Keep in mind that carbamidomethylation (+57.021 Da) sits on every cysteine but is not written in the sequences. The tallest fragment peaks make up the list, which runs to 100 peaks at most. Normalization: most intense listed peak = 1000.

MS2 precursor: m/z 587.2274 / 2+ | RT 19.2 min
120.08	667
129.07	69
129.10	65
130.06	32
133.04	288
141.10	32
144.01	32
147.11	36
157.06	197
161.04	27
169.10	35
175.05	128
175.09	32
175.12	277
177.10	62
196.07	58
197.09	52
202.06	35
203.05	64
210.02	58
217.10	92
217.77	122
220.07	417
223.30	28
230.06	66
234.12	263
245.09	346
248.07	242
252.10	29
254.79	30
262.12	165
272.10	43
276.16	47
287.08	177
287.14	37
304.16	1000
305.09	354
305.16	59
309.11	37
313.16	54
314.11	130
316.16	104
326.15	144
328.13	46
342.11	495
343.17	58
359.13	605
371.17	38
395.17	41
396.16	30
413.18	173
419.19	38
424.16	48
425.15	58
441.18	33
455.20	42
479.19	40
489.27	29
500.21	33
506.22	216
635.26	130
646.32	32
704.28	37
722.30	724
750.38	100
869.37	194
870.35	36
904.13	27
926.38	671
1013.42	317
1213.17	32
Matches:
#1 CSGFSESDER | 0.99
Modified residues: only the fixed ones | Formula: C45H68N14O21S | Calculated monoisotopic mass: 1172.4404 Da | Share of listed intensity explained: 55% | Cleavages seen: 9 of 9 | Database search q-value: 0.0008 | Protein match: Uromodulin (Umod, Q91X17) | Residues: 367-376 | Species: Mus musculus | Precursor neutral mass: 1172.440 Da | Peptide ends: one end was not made by the enzyme
Matched peaks: F immonium 120.08; a1 133.04; y1 175.12; a2 220.07; b2-H2O 230.06; b2 248.07; b3-H2O 287.08; y2-NH3 287.14; y2 304.16; b3 305.09; y3 419.19; y4 506.22; y5 635.26; y6-H2O 704.28; y6 722.30; y7 869.37; y8 926.38; y9 1013.42

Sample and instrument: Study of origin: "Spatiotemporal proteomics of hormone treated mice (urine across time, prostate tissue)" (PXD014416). The biological material was derived from Mus musculus. Enzymatic digestion was performed using trypsin. Spectra were recorded on Q Exactive using HCD fragmentation.